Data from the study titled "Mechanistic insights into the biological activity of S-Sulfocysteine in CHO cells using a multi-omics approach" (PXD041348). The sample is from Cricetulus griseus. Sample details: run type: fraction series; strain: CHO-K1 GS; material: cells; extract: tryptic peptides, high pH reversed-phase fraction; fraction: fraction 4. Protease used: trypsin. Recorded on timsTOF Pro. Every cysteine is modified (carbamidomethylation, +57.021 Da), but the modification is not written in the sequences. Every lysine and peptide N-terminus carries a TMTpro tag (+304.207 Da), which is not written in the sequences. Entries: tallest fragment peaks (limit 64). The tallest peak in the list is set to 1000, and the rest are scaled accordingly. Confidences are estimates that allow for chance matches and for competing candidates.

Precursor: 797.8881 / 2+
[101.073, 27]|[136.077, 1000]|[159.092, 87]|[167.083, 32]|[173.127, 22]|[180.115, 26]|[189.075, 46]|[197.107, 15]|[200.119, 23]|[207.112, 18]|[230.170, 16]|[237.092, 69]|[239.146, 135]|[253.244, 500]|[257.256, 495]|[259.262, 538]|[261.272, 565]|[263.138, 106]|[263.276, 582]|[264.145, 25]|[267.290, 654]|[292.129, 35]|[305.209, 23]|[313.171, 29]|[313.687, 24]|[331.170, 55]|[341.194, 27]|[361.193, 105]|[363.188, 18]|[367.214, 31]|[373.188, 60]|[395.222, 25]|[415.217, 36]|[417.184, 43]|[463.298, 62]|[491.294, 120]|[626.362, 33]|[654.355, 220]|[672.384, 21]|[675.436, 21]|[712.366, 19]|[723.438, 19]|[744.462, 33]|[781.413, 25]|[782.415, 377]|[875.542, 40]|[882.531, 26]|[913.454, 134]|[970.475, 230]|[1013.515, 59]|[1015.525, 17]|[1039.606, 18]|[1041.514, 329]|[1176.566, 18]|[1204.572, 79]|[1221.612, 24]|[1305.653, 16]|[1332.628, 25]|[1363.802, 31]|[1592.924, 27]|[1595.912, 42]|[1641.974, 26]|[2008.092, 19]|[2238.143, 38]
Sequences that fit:
  WYQMGAYQPF	0.99
Calculated mass: 1593.7611 Da
Precursor mass error: +0.4 ppm
Matched intensity: 39%
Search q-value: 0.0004
Precursor neutral mass: 1593.762 Da
Peak assignments: immonium Y 136.077, b3 782.415, b6 1041.514, b5 970.475, b2 654.355, b4 913.454, b1 491.294, y2 263.138, immonium W 159.092, b7 1204.572, a1 463.298, y3-H2O 373.188, a6 1013.515, internal-GAY 292.129, a2 626.362, b8 1332.628